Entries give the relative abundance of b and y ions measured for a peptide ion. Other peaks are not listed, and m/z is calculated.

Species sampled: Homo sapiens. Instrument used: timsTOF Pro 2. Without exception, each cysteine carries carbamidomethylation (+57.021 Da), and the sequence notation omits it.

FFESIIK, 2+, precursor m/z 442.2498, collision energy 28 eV
260.197 66 y2
295.144 46 b2
460.313 79 y4
589.356 100 y5
736.424 63 y6

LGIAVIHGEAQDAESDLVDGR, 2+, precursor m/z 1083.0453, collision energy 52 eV
355.234 47 b4
454.302 100 b5
559.320 76 y5
567.386 48 b6
674.347 28 y6
704.445 47 b7
761.467 56 b8
890.421 13 y8
890.509 67 b9
961.458 36 y9
1076.485 46 y10
1204.544 18 y11
1204.632 19 b12
1275.669 59 b13
1404.624 30 y13
1461.645 17 y14

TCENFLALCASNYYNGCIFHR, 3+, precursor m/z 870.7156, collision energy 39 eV
262.086 65 b2
312.178 28 y2
459.246 34 y3
505.171 26 b4
572.330 59 y4
652.240 21 b5
715.817 69 y11 2+
732.361 24 y5
765.324 51 b6
789.382 8 y6
831.351 40 y13 2+
836.361 43 b7
887.893 100 y14 2+
903.425 28 y7
923.412 42 y15 2+
979.954 65 y16 2+
1053.488 8 y17 2+
1066.489 11 y8
1110.509 39 y18 2+
1175.031 47 y19 2+
1229.552 4 y9
1343.595 9 y10
1430.627 30 y11
1501.664 31 y12

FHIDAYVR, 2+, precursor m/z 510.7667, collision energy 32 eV
285.135 44 b2
508.288 100 y4
584.283 20 b5
623.315 50 y5
736.399 49 y6
873.458 48 y7

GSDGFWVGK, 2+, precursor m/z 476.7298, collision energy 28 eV
204.134 45 y2
303.203 46 y3
489.282 100 y4
636.350 35 y5
693.372 33 y6
808.399 31 y7
895.431 42 y8